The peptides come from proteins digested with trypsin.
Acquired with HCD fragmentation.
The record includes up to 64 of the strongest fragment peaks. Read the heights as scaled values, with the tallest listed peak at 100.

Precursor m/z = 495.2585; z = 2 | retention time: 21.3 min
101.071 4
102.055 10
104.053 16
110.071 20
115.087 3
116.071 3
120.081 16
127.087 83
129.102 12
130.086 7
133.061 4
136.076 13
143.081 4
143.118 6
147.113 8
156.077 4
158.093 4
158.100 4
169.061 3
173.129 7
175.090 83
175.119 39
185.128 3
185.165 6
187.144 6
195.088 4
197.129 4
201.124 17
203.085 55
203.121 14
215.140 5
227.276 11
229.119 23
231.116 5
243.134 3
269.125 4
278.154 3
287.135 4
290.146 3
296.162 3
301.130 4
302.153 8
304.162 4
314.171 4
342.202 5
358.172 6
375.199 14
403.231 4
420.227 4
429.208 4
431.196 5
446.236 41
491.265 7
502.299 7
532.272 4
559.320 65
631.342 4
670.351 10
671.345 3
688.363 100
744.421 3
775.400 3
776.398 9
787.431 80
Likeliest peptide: AMVELAAER
Probability correct: 0.99
Alternative assignments: none close
Modifications: none
Chemical formula: C41H72N12O14S
Error: +1.3 ppm
Backbone bonds with an ion: 7 of 8
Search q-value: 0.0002
Peak assignments: 175.119 y1; 304.162 y2; 375.199 y3; 446.236 y4; 559.320 y5; 688.363 y6; 787.431 y7; 203.085 b2; 302.153 b3; 431.196 b4; 158.093 y1-NH3; 287.135 y2-NH3; 358.172 y3-NH3; 429.208 y4-NH3; 670.351 y6-H2O; 175.090 a2; 115.087 AA-CO internal; 143.081 AA internal; 185.128 LA internal; 201.124 VE-CO internal; 203.121 MV-CO internal; 215.140 EL-CO internal; 229.119 VE internal; 231.116 MV internal; 243.134 EL internal; 296.162 ELA-H2O internal; 314.171 ELA internal; 342.202 VEL internal; 102.055 imm E; 104.053 imm M